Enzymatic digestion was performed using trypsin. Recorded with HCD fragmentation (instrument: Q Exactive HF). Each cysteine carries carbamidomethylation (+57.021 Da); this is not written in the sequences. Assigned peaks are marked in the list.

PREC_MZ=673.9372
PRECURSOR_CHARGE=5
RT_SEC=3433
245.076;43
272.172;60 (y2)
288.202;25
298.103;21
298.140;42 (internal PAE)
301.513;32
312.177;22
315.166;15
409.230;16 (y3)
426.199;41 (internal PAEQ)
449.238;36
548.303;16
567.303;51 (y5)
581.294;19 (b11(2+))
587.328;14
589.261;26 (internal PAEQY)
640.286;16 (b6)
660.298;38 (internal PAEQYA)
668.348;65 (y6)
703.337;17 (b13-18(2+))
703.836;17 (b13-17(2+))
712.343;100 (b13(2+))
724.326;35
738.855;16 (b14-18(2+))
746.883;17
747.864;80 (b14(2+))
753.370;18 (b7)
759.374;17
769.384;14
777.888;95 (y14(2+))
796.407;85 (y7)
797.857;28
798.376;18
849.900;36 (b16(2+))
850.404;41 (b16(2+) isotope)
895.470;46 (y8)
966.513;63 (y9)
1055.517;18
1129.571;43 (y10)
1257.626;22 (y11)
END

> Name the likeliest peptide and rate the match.
MTGHNVLHTLGFDAFGLPAEQYAVQTGTHPR (prob. 99%)

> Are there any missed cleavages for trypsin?
No, none.